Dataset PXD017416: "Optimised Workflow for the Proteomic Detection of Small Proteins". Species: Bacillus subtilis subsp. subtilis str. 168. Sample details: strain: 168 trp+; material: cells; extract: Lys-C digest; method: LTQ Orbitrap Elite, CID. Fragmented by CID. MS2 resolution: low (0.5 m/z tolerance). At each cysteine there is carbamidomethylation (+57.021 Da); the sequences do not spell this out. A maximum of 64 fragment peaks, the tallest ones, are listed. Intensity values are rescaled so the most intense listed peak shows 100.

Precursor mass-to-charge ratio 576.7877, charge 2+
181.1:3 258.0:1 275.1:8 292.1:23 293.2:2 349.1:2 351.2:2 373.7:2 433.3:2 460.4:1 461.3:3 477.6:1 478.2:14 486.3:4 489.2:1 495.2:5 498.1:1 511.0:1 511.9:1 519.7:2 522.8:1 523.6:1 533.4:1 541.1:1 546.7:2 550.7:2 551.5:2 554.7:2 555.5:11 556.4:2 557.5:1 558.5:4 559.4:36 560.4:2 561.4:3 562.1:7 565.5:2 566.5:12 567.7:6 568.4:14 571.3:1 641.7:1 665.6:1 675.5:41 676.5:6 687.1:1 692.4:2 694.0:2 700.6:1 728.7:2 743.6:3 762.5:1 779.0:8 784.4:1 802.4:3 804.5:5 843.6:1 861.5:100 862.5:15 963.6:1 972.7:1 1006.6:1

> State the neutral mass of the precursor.
Subtract 1.00728 from the m/z and multiply the result by 2: 1151.561 Da.

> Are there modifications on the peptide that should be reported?
No, nothing to report.

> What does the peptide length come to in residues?
Peptide length = 10 residues.

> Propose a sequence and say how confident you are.
YQGEPNLGFK
Est. probability: 99%
Lower-ranked matches: none in contention

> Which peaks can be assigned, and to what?
861.5 -> y8; 675.5 -> y6; 292.1 -> b2; 862.5 -> y8 M+1; 478.2 -> b4; 275.1 -> b2-NH3; 676.5 -> y6 M+1; 495.2 -> y9^2+; 804.5 -> y7; 486.3 -> y9-H2O^2+; 461.3 -> b4-NH3; 802.4 -> b7; 561.4 -> y5-NH3; 351.2 -> y3

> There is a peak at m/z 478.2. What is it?
m/z 478.2 corresponds to b4, i.e. the first 4 residues (YQGE), charge 1+.

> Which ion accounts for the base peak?
The annotation at m/z 861.5 is y8, which stands for the last 8 residues (GEPNLGFK), charge 1+.